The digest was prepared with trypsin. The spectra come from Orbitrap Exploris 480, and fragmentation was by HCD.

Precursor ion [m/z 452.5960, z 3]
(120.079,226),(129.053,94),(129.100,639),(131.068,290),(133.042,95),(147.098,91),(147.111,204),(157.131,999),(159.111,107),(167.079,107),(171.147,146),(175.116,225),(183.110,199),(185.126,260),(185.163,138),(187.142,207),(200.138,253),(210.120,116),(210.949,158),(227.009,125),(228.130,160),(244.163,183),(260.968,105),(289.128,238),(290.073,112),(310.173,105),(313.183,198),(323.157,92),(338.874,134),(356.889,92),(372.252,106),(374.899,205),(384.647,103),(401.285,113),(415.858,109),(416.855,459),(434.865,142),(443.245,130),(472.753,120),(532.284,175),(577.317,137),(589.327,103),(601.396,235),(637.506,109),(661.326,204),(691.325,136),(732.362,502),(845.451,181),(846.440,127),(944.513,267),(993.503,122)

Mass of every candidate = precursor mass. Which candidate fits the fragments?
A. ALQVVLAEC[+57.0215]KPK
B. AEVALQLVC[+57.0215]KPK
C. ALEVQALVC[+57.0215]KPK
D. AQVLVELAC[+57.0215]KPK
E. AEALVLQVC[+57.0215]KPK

A fits best.

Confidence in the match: 0.99
Assignments: 129.100 y1-H2O, 133.042 immonium C(cam), 147.111 y1, 157.131 a2, 185.126 b2, 244.163 y2, 313.183 b3, 372.252 y3, 532.284 y4, 577.317 y10-H2O²⁺, 661.326 y5, 732.362 y6, 845.451 y7, 944.513 y8